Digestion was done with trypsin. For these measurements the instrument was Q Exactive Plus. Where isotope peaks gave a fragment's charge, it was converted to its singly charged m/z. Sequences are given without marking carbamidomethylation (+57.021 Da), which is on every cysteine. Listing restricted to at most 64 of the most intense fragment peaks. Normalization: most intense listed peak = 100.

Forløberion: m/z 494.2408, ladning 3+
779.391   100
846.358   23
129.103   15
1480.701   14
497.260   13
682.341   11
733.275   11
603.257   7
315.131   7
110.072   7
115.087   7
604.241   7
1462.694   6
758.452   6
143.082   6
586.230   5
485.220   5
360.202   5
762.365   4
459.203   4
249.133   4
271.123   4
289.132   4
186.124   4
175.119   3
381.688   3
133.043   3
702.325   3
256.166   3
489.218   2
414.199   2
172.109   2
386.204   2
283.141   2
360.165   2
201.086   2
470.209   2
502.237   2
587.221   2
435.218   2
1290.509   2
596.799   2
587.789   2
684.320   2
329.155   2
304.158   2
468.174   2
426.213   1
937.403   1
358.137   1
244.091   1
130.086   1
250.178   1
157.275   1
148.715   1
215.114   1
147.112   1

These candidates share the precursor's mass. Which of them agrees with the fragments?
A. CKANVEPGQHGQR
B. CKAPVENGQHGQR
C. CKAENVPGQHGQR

C, namely CKAENVPGQHGQR. Number of matched b and y ions: 10 for A, 8 for B and 12 for C.

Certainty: 0.99
Fragment annotation: imm(H) = 110.072, a1 = 133.043, y1 = 175.119, int(AE) = 201.086, int(EN) = 244.091, y4++ = 249.133, b2-H2O = 271.123, int(PGQ) = 283.141, b2 = 289.132, int(AEN) = 315.131, b3 = 360.165, y3 = 360.202, y7-NH3++ = 381.688, int(AENV) = 414.199, b4 = 489.218, y4 = 497.260, b5-NH3 = 586.230, y11-H2O++ = 587.789, y11++ = 596.799, b5 = 603.257, y6 = 682.341, b6-H2O = 684.320, b6 = 702.325, y7-NH3 = 762.365, y7 = 779.391